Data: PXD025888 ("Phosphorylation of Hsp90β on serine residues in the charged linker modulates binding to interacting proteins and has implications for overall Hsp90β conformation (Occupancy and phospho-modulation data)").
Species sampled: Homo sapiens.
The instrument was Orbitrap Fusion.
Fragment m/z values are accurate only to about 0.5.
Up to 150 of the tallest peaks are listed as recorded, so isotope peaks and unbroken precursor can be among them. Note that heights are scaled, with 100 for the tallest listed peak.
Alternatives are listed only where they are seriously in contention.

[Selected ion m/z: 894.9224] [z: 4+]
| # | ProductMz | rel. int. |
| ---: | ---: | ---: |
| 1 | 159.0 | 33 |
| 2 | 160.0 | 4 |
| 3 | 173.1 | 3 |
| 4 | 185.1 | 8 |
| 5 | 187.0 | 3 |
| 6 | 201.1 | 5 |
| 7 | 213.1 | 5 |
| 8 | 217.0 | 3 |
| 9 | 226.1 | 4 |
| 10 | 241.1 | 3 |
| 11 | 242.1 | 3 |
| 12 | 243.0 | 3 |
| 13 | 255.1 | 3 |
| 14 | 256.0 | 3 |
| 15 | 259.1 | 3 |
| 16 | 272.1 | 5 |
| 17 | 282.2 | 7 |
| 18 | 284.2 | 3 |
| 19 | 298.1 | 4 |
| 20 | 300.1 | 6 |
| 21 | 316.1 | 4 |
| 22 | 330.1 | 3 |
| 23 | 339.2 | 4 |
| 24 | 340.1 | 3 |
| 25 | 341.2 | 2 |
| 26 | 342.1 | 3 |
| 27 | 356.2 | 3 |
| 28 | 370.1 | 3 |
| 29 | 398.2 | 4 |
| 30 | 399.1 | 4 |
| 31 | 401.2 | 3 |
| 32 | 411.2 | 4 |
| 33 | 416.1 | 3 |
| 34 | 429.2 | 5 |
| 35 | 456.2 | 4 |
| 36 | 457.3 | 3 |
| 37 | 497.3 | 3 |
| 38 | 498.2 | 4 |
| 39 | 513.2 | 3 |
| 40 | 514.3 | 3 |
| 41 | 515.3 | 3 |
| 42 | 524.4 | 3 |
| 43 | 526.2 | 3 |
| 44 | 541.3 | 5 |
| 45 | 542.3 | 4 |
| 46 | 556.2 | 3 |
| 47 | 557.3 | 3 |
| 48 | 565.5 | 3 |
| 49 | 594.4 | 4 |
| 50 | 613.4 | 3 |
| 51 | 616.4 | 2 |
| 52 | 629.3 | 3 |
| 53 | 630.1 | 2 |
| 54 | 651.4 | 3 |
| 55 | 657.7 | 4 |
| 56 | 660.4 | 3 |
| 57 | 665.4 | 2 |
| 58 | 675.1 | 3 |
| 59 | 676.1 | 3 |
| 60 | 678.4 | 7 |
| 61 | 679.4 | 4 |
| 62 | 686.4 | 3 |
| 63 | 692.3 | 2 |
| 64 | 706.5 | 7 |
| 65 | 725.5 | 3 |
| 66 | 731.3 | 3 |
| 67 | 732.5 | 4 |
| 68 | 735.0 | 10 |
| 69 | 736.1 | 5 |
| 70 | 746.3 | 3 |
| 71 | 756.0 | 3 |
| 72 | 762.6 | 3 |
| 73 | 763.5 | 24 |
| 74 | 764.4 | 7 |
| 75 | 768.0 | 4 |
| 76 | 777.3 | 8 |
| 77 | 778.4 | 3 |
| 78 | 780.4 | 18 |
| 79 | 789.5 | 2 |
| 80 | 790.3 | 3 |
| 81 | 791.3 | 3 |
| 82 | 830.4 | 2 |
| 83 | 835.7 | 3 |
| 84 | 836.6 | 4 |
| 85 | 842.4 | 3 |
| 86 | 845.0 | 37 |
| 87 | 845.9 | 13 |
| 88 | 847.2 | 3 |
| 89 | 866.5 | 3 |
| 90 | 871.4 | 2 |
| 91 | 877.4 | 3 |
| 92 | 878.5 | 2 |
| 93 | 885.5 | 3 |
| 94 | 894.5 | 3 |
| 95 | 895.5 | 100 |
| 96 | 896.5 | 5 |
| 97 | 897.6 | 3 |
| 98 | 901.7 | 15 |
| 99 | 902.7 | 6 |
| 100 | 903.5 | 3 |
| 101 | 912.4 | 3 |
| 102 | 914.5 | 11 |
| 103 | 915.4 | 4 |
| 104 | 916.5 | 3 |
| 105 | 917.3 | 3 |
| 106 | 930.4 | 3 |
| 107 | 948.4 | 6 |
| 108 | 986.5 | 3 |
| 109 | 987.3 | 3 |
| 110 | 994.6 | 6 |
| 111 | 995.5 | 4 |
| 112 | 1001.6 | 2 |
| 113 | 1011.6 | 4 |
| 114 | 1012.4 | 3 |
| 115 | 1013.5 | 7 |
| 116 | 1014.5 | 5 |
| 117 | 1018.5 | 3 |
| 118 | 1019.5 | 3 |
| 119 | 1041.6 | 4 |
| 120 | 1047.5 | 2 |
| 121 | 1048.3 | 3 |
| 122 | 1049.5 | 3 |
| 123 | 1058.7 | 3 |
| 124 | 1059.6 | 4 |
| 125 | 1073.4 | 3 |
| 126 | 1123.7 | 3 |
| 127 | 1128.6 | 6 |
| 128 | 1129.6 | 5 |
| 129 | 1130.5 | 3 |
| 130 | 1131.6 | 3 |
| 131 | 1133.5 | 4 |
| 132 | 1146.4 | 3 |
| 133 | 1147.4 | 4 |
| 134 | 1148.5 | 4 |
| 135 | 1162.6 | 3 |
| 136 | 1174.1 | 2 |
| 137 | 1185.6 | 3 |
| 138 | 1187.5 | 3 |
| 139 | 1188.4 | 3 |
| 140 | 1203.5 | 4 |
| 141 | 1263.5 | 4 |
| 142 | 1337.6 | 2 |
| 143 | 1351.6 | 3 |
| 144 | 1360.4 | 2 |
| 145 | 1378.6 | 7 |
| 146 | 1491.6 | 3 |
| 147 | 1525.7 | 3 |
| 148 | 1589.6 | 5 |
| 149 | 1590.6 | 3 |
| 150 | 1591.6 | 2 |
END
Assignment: LVSELSGGTGGDEEEEWLYGGPWDVHVHSDLAK(+8.01) (confidence 0.99)
Mods: a heavy SILAC label on K33; Molecular formula: C152[13C]6H230N38[15N]2O55; Intensity explained: 36%; Protein: Pre-mRNA 3'-end-processing factor FIP1 (FIP1L1, Q6UN15)
Interpreted peaks:
- 845.0: y15++
- 159.0: immonium W
- 763.5: y14++
- 901.7: y16++
- 914.5: y8
- 735.0: y13++
- 185.1: a2
- 777.3: y7
- 678.4: y6
- 282.2: b3-H2O
- 1013.5: y9
- 994.6: y17++
- 1128.6: y10
- 300.1: b3
- 541.3: y5
- 1014.5: y9 iso1
- 1589.6: b16
- 429.2: b4
- 1129.6: y10 iso1
- 213.1: b2
- 226.1: y2
- 339.2: y3
- 915.4: y8 iso1
- 679.4: y6 iso1
- 411.2: b4-H2O
- 1590.6: b16 iso1
- 930.4: a11
- 514.3: a5
- 629.3: b6
- 1188.4: y20++
- 1123.7: y19++
- 686.4: b7
- 1525.7: y14
- 1073.4: b12
- 660.4: y6-H2O
- 778.4: y7 iso1
- 401.2: a4